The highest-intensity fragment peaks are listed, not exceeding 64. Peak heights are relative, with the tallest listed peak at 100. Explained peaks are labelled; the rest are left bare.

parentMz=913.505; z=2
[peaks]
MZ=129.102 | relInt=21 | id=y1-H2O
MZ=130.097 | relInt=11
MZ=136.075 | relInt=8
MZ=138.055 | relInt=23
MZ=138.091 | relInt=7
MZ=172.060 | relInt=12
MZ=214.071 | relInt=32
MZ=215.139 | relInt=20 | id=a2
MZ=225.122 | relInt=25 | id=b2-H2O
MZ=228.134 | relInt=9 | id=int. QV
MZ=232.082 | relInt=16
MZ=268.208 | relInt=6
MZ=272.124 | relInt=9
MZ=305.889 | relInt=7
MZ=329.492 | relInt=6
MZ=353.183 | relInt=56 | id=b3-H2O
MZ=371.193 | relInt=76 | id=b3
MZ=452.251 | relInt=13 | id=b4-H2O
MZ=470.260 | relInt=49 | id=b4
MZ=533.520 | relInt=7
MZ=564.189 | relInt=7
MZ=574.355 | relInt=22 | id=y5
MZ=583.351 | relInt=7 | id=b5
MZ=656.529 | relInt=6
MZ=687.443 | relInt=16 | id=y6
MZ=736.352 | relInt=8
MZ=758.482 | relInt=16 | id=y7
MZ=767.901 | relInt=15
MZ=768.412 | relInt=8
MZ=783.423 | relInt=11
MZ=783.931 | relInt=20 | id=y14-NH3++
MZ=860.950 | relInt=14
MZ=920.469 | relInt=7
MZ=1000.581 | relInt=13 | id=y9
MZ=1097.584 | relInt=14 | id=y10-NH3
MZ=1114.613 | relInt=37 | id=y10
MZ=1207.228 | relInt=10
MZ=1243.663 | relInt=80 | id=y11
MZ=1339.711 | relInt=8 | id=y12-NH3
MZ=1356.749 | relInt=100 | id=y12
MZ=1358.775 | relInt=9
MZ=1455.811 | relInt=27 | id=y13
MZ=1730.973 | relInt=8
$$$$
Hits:
- EIQVIENNQALADKLK, 0.99
Elemental formula: C79H136N22O27
Bond coverage: 8 of 15
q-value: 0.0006
From protein: Dipeptidyl-peptidase-4 (SAMN05444388_101522, A0A1M5GQZ5)
Position in protein: 450-465
Organism: Flavobacterium johnsoniae
Observed mass: 1824.995 Da

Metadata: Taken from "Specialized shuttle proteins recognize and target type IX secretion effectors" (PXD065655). The sample comes from Flavobacterium johnsoniae. Recorded for this sample: strain: CJ1827 (streptomycin-resistant derivative of ATCC 17061); material: cell lysate; medium: Casitone Yeast Extract (CYE); extract: anti-GFP co-immunoprecipitation after DSSO cross-linking. Digest: trypsin. Instrument for these spectra: Q Exactive Plus. Fragment peaks have been charge-reduced to 1+ wherever their charge could be determined.